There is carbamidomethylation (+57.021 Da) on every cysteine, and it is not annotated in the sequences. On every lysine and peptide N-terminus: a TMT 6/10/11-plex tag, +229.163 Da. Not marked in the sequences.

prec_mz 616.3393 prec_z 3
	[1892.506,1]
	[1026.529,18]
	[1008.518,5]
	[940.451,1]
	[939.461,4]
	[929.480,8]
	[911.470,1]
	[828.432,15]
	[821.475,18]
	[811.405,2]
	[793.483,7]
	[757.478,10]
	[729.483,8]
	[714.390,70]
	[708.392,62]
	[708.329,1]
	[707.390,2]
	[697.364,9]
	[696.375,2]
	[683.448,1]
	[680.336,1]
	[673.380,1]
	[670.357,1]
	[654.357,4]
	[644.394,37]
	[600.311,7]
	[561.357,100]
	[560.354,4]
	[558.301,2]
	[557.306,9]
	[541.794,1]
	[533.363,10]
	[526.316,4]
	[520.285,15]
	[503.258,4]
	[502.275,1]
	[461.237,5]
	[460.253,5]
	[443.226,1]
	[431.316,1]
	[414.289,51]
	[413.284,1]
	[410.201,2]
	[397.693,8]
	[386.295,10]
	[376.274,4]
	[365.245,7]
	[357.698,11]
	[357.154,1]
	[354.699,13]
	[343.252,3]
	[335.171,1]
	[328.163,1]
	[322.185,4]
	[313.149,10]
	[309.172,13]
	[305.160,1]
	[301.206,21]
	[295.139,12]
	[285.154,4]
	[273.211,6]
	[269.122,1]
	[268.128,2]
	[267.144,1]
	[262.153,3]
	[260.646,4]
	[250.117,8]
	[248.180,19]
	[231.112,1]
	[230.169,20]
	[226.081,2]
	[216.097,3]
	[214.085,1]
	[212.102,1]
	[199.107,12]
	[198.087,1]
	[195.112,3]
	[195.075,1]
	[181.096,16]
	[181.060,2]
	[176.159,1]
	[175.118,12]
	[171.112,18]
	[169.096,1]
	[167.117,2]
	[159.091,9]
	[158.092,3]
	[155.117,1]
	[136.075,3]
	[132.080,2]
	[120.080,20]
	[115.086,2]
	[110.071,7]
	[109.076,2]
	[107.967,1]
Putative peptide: AIFM[Oxidation]IPTNPPPTFR (0.99)
Modifications: oxidation on M4 | Calculated monoisotopic mass: 1846.0014 Da | Mass error: -2.9 ppm | Matched intensity: 79% | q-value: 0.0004 | Order not fixed by the main ion series: P11-T12
Peak labels:
m/z 175.118: y1+
m/z 322.185: y2+
m/z 520.285: y4+
m/z 260.646: y4++
m/z 309.172: y5++
m/z 714.390: y6+
m/z 357.698: y6++
m/z 828.432: y7+
m/z 929.480: y8+
m/z 1026.529: y9+
m/z 301.206: b1+
m/z 414.289: b2+
m/z 561.357: b3+
m/z 708.392: b4+
m/z 821.475: b5+
m/z 158.092: y1-NH3+
m/z 305.160: y2-NH3+
m/z 502.275: y4-H2O+
m/z 503.258: y4-NH3+
m/z 600.311: y5-NH3+
m/z 696.375: y6-H2O+
m/z 697.364: y6-NH3+
m/z 811.405: y7-NH3+
m/z 911.470: y8-H2O+
m/z 1008.518: y9-H2O+
m/z 644.394: b4-CH4SO+
m/z 757.478: b5-CH4SO+
m/z 273.211: a1+
m/z 386.295: a2+
m/z 533.363: a3+
m/z 793.483: a5+
m/z 167.117: internal-PP-CO
m/z 171.112: internal-PT-CO
m/z 181.096: internal-PT-H2O
m/z 195.112: internal-PP
m/z 198.087: internal-TN-H2O
m/z 199.107: internal-PT
m/z 212.102: internal-NP
m/z 216.097: internal-TN
m/z 295.139: internal-PTN-H2O
m/z 313.149: internal-PTN
m/z 410.201: internal-PTNP
m/z 443.226: internal-PPTF
m/z 120.080: imm F
m/z 230.169: whole tag

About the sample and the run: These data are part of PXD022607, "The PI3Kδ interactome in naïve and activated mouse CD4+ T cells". In terms of species, the sample is from Mus musculus. Sample conditions: material: CD4+ T cell blasts; extract: streptavidin affinity purification; mixed: p110δ-AviTag vs control pull-down, unstimulated vs TCR-stimulated. Enzymatic digestion was performed using trypsin. Spectra were acquired by HCD fragmentation; the instrument was Q Exactive Plus.